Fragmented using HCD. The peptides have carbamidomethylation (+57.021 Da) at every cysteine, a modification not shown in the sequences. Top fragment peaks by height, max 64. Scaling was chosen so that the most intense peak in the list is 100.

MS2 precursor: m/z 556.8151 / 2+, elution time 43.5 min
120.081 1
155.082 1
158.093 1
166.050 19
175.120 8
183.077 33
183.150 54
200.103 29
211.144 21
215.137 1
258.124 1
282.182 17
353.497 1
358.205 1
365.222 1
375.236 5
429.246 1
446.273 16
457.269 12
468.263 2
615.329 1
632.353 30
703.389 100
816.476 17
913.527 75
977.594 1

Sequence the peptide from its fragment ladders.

Neutral precursor mass: 1111.616 Da, from m/z 556.8151 at charge 2+.

The y series goes from the C-terminus, and its starting value is water plus a proton (19.018):
y1 175.120: +156.102 = R
y3 375.236: +200.116 = perhaps L/I + S, or T + V (order unknown)
y4 446.273: +71.037 = A
y5 632.353: +186.080 = W
y6 703.389: +71.036 = A
y7 816.476: +113.087 = L/I
y8 913.527: +97.051 = P
Intact peptide (MH+) less the final y ion: 199.10 = perhaps A + Q (order unknown)

So far the sequence reads [gap 199.10]PLAWA[gap 200.116]R, with masses in place of the unread parts. Any L could be I.

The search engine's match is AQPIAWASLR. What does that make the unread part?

Gap 199.10 -> AQ (199.096)
Gap 200.116 -> SL (200.116)
The peptide's calculated mass is 1111.614 Da.

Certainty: 0.99
Peak assignments: 175.120 y1, 375.236 y3, 446.273 y4, 632.353 y5, 703.389 y6, 816.476 y7, 913.527 y8, 457.269 y8++, 200.103 b2, 158.093 y1-NH3, 429.246 y4-NH3, 615.329 y5-NH3, 183.077 b2-NH3, 183.150 internal-PI-CO, 211.144 internal-PI, 258.124 internal-AW, 282.182 internal-PIA, 468.263 internal-PIAW